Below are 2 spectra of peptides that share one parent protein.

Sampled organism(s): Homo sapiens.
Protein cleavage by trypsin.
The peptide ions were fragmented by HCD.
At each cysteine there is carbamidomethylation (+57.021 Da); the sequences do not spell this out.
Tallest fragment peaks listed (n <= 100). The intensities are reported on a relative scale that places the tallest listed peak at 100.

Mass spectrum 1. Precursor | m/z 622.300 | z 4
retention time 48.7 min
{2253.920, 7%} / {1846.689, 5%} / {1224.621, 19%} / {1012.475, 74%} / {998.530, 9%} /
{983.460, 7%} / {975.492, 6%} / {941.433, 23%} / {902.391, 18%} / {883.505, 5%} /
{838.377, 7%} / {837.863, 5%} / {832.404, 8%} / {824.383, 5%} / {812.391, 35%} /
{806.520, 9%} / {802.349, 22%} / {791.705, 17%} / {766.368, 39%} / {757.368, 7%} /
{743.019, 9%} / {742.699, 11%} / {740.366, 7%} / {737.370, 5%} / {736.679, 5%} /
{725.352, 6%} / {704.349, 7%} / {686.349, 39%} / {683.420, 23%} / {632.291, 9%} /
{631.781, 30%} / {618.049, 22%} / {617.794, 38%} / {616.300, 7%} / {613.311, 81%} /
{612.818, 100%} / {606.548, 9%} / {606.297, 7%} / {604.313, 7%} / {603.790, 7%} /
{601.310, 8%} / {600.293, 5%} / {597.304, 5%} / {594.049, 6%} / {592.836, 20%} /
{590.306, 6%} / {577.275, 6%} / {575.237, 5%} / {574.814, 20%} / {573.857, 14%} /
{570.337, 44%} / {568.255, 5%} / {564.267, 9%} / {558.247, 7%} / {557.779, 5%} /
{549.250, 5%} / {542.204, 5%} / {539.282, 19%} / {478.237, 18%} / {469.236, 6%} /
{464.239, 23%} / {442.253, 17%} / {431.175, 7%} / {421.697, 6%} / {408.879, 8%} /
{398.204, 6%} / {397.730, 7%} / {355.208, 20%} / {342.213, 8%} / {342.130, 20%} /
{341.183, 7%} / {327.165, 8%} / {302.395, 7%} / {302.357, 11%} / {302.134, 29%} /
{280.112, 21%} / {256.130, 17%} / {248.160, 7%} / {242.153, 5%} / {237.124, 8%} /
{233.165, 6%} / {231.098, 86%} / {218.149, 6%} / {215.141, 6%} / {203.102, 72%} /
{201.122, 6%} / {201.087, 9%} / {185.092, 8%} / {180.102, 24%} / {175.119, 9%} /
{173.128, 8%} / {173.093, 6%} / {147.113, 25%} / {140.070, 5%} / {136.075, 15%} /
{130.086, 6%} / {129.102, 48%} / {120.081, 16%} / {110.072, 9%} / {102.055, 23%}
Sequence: IM(ox)DHKNSLCFPEDAEISKHAK 0.99
Identified fragments: y_1 (147.113) | y_2 (218.149) | y_3 (355.208) | y_4 2+ (242.153) | y_5 (570.337) | y_6 (683.420) | y_6 2+ (342.213) | y_8 (883.505) | y_8 2+ (442.253) | y_9 (998.530) | y_11 (1224.621) | y_11 2+ (612.818) | y_11 3+ (408.879) | y_12 2+ (686.349) | y_13 2+ (766.368) | y_18 3+ (704.349) | y_19 3+ (742.699) | y_20 3+ (791.705) | b_7 2+ (421.697) | b_8 2+ (478.237) | b_9 2+ (558.247) | b_10 2+ (631.781) | b_13 2+ (802.349) | b_14 2+ (837.863) | b_15 2+ (902.391) | y_1-H2O (129.102) | y_1-NH3 (130.086) | y_2-NH3 (201.122) | y_7-H2O 2+ (397.730) | y_13-H2O 2+ (757.368) | b_7-H2O (824.383) | b_8-H2O 2+ (469.236) | b_9-H2O 2+ (549.250) | prec-CH4SO 4+ (606.297) | prec-H2O 4+ (617.794) | prec-NH3 4+ (618.049) | internal AE-CO (173.093) | internal AE (201.087) | internal PED (342.130) | imm. E (102.055) | imm. H (110.072) | imm. F (120.081) | prec-CH4SO 4+ 13C (606.548)

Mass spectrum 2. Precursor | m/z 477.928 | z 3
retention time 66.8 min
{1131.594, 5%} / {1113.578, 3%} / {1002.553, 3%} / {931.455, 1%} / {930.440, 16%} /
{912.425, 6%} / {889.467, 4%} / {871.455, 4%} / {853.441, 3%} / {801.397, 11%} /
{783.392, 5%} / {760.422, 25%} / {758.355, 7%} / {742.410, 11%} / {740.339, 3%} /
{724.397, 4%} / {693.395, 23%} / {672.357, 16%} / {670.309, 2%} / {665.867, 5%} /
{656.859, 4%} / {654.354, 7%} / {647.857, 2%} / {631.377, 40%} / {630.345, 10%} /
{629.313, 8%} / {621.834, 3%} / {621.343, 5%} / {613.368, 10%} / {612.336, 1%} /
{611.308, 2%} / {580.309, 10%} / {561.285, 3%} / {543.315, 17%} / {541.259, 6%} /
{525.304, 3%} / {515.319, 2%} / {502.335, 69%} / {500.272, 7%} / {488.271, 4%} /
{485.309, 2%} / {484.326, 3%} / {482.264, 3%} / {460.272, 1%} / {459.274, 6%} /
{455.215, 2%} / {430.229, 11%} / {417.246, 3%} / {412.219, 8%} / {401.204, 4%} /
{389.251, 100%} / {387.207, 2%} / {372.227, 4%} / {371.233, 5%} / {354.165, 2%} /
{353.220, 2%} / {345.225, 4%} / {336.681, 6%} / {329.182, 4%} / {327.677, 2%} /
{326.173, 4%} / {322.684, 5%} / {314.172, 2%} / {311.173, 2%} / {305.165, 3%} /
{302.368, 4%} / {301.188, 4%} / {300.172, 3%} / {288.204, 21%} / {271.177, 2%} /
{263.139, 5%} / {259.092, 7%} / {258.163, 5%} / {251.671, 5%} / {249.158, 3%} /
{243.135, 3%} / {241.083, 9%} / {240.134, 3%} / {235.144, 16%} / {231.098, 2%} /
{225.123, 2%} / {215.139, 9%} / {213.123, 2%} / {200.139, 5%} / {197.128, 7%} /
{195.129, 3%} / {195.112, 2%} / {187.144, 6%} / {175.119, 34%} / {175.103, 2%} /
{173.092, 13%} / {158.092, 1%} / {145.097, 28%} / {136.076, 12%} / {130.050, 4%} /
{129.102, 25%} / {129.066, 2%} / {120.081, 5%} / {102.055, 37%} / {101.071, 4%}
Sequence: TAKELEEEITLR 0.99
Identified fragments: y_1 (175.119) | y_2 (288.204) | y_3 (389.251) | y_3 2+ (195.129) | y_4 (502.335) | y_4 2+ (251.671) | y_5 (631.377) | y_6 (760.422) | y_7 (889.467) | y_8 (1002.553) | y_9 (1131.594) | y_10 2+ (630.345) | y_11 2+ (665.867) | b_2 (173.092) | b_3 (301.188) | b_4 (430.229) | b_5 (543.315) | b_6 (672.357) | b_6 2+ (336.681) | b_7 (801.397) | b_7 2+ (401.204) | b_8 (930.440) | y_1-NH3 (158.092) | y_2-NH3 (271.177) | y_3-NH3 (372.227) | y_4-H2O (484.326) | y_4-NH3 (485.309) | y_5-H2O (613.368) | y_6-H2O (742.410) | y_7-H2O (871.455) | y_9-H2O (1113.578) | y_10-H2O 2+ (621.343) | y_10-NH3 2+ (621.834) | y_11-H2O 2+ (656.859) | b_4-H2O (412.219) | b_5-H2O (525.304) | b_6-H2O (654.354) | b_6-H2O 2+ (327.677) | b_7-H2O (783.392) | b_8-H2O (912.425) | a_2 (145.097) | a_5 (515.319) | internal IT-CO (187.144) | internal IT-H2O (197.128) | internal AK (200.139) | internal IT (215.139) | internal EL-H2O (225.123) | internal EE-CO (231.098) | internal EE-H2O (241.083) | internal EL (243.135) | internal EE (259.092) | internal AKE-H2O (311.173) | internal AKE (329.182) | internal KEL-H2O (353.220) | internal KEL (371.233) | internal KELE (500.272) | imm. E (102.055)

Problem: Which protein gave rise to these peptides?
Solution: Rho-associated protein kinase 2 (ROCK2, O75116).

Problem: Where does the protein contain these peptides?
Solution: IMDHKNSLCFPEDAEISKHAK (306-326), TAKELEEEITLR (480-491).

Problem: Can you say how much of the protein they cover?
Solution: Sequence coverage: 33/1388 residues, 2%.